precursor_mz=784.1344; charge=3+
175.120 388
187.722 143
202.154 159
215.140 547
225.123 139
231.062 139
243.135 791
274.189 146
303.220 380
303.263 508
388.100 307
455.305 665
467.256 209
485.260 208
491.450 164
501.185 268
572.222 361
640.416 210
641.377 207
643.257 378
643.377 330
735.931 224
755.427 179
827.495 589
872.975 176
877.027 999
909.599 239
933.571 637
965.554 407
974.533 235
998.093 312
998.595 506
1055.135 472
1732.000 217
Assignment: ELLEIVK(prop)K(prop)NFDLRPGVIVR
Est. probability: 90%
Close rivals: none
PTMs: propionylation on K7 and propionylation on K8
Formula: C109H184N28O29
Calculated monoisotopic mass: 2349.3784 Da
Precursor mass error: +1.3 ppm
Matched intensity: 58%
Backbone bonds with an ion: 10 of 18
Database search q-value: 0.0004
Neutral mass: 2349.381 Da
Annotated peaks:
- 175.120: y1
- 274.189: y2
- 640.416: y6
- 909.599: y8
- 455.305: y8 2+
- 643.377: y11 2+
- 827.495: y13 2+
- 877.027: y14 2+
- 933.571: y15 2+
- 998.093: y16 2+
- 243.135: b2
- 485.260: b4
- 225.123: b2-H2O
- 467.256: b4-H2O
- 215.140: a2
- 998.595: y16 2+ iso1

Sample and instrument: Derived from Homo sapiens. Protein cleavage by trypsin. Instrument and fragmentation method: Q Exactive HF, HCD.